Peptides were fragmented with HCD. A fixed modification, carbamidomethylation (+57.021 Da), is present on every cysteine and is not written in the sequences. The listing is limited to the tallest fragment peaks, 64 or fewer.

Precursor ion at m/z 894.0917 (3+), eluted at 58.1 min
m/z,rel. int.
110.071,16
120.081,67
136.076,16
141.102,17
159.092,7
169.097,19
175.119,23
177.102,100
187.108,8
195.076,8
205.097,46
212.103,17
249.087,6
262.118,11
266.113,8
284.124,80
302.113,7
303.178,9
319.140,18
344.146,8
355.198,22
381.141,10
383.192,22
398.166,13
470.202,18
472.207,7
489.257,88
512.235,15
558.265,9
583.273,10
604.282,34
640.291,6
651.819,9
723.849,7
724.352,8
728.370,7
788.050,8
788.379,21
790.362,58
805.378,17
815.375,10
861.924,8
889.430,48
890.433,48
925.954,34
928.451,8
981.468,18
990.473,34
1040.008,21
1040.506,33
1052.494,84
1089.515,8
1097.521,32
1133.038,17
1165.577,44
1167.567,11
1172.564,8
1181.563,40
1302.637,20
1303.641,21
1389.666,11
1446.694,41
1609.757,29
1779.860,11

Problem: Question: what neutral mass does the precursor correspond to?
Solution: 2679.253 Da, i.e. (m/z − 1.00728) × 3.

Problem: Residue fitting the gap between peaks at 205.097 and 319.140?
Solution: With a residue mass of 114.043, asparagine (N) matches the gap of 114.043.

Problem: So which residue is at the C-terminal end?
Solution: The residue is arginine (R).

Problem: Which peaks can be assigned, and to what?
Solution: 175.12 is y1, 303.18 is y2, 489.26 is y3, 604.28 is y4, 790.36 is y5, 889.43 is y6, 1052.49 is y7, 1165.58 is y8, 1302.64 is y9, 651.82 is y9^2, 1389.67 is y10, 1446.69 is y11, 723.85 is y11^2, 1609.76 is y12, 805.38 is y12^2, 861.92 is y13^2, 1779.86 is y14, 890.43 is y14^2, 925.95 is y15^2, 990.47 is y16^2, 1040.01 is y17^2, 1097.52 is y18^2, 1133.04 is y19^2, 1181.56 is y20^2, 788.05 is y20^3, 205.10 is b2, 319.14 is b3, 981.47 is y16-H2O^2, 1172.56 is y20-H2O^2, 302.11 is b3-NH3, 470.20 is b5-NH3, 177.10 is a2, 141.10 is internal PA-CO, 169.10 is internal PA, 212.10 is internal NP, 262.12 is internal FN, 284.12 is internal PAD, 344.15 is internal DVE, 383.19 is internal PADV, 398.17 is internal NPAD, 512.24 is internal PADVE, 583.27 is internal PADVEA, 110.07 is immonium H, 120.08 is immonium F, 136.08 is immonium Y, 159.09 is immonium W, 724.35 is y11^2 13C, 788.38 is y20^3 13C, 1040.51 is y17^2 13C, 1303.64 is y9 13C

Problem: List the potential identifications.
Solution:
  GFNPADVEAGLYGSHLYVWDWQR (confidence 99%)